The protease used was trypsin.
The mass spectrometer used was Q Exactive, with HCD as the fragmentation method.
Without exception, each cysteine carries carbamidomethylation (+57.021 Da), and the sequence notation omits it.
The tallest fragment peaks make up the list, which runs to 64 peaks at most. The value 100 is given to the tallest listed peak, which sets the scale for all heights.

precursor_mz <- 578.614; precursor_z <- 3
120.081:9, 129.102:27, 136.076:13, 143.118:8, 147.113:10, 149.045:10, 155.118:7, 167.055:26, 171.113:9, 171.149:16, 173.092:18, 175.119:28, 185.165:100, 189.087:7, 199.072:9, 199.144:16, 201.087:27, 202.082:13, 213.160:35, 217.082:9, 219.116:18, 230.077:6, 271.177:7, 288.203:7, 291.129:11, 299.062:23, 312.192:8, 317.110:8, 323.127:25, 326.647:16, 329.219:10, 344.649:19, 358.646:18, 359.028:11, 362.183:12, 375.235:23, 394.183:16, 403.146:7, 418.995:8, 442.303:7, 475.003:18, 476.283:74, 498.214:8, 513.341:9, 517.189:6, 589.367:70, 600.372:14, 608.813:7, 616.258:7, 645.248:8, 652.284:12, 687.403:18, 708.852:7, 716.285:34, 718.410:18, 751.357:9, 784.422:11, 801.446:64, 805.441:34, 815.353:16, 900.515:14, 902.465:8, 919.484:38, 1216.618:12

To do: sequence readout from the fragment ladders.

Precursor neutral mass is 1732.820 Da (m/z 578.614, charge state 3+).

For the y series, read from the C-terminus and start from water plus a proton (19.018):
y1 175.119: +156.101 = R
y2 288.203: +113.084 = L/I
y3 375.235: +87.032 = S
y4 476.283: +101.048 = T
y5 589.367: +113.084 = L/I
y6 718.410: +129.043 = E
y7 805.441: +87.031 = S
y8 919.484: +114.043 = N
Remainder from the last y ion to MH+: 814.34 = a gap that this step does not resolve

Beginning at a proton (1.007), read the b ions from the N-terminus:
b? 498.214: +497.207 = a gap that this step does not resolve
b? 645.248: +147.034 = M(+15.99)
b? 716.285: +71.037 = A
b? 815.353: +99.068 = V

So far the sequence reads <gap 497.207>M[+15.9949]AVNSELTSLR, with masses in place of the unread parts. I and L are not distinguished.

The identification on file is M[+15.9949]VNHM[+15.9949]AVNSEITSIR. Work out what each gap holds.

Gap 497.207 -> M[+15.9949]VNH (497.206)
Its calculated mass is 1732.824 Da, and the precursor gives 1732.820.

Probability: 0.99
What each peak is: 476.283 -> y4, 589.367 -> y5, 919.484 -> y8, 805.441 -> y7, 716.285 -> b6, 175.119 -> y1, 323.127 -> b5^2+, 375.235 -> y3, 219.116 -> a2, 718.410 -> y6, 358.646 -> b6^2+, 815.353 -> b7, 652.284 -> b6-CH4SO, 751.357 -> b7-CH4SO, 902.465 -> y8-NH3, 645.248 -> b5, 498.214 -> b4, 288.203 -> y2, 271.177 -> y2-NH3